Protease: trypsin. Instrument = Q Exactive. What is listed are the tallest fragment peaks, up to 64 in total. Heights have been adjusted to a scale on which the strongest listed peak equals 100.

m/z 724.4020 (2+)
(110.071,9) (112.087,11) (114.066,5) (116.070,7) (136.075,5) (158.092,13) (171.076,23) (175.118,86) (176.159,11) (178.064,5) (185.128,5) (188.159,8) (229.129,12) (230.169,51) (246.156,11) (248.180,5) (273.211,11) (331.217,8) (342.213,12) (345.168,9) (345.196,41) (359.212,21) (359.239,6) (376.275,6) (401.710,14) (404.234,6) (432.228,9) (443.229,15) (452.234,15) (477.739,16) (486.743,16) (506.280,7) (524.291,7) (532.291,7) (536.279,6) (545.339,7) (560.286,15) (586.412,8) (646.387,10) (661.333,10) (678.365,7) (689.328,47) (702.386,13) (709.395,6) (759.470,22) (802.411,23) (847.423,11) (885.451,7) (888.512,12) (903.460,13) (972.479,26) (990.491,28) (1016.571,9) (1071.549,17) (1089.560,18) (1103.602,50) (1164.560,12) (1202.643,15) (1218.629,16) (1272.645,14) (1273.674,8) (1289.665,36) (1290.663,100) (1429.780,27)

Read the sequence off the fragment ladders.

For the precursor at m/z 724.4020 in charge state 2+, the neutral mass is 1446.789 Da.

In the y series, reading runs from the C-terminus and begins at water plus a proton (19.018):
y1 175.118: +156.100 = R
y2 246.156: +71.038 = A
y3 359.239: +113.083 = L/I
y5 545.339: +186.100 = possibly S + V (order not shown)
y6 646.387: +101.048 = T
y7 759.470: +113.083 = L/I
y8 888.512: +129.042 = E
y9 1016.571: +128.059 = Q
y10 1103.602: +87.031 = S
How far from the last y ion to MH+? 344.19 = D with the terminal +229.16

Beginning at a proton (1.007), read the b ions from the N-terminus:
b1 345.196: +344.189 = D with the terminal +229.16
b2 432.228: +87.032 = S
b3 560.286: +128.058 = Q
b4 689.328: +129.042 = E
b5 802.411: +113.083 = L/I
b6 903.460: +101.049 = T
b7 990.491: +87.031 = S
b8 1089.560: +99.069 = V
b9 1202.643: +113.083 = L/I
b10 1273.674: +71.031 = A
Subtract the last b ion from the whole peptide (MH+, less water): 156.11 = R

The spectrum matches (tmt)-DSQELTSVLAR, whose calculated mass is 1446.788 Da. The steps do not tell L from I, so the letters chosen there are not shown by the ladders.

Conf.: 99%
Identified fragments:
175.12,y1
230.17,intact tag
1103.60,y10
689.33,b4
345.20,b1
990.49,b7
972.48,b7-H2O
802.41,b5
759.47,y7
1089.56,b8
1071.55,b8-H2O
1202.64,b9
560.29,b3
903.46,b6
158.09,y1-NH3
229.13,y2-NH3
342.21,y3-NH3
888.51,y8
246.16,y2
112.09,imm. R-NH3
661.33,a4
646.39,y6
432.23,b2
1016.57,y9
1273.67,b10
545.34,y5
885.45,b6-H2O
532.29,a3
404.23,a2
359.24,y3
185.13,internal LA